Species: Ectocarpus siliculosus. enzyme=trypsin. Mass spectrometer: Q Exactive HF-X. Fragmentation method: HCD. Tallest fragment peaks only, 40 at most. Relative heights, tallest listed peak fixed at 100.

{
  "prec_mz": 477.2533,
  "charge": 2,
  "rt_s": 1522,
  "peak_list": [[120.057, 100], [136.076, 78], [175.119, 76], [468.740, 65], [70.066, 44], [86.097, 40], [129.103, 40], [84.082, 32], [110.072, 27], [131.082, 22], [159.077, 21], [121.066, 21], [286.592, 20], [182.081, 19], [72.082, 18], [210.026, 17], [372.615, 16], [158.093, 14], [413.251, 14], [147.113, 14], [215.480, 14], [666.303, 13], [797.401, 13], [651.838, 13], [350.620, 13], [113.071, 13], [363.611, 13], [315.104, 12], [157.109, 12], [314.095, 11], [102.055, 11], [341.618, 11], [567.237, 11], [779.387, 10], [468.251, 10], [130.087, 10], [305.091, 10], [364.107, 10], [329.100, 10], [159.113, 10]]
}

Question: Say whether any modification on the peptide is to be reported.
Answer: Yes. Mods: carbamidomethylation on C4.

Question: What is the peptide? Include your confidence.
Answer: RSYC(cam)VLR
How sure: good, 95%

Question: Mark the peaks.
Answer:
- 72.08: immonium V
- 86.10: immonium L/I
- 136.08: immonium Y
- 157.11: y1-H2O
- 158.09: y1-NH3
- 175.12: y1
- 468.25: precursor-H2O^2
- 468.74: precursor-NH3^2
- 567.24: b4
- 666.30: b5
- 779.39: b6
- 797.40: y6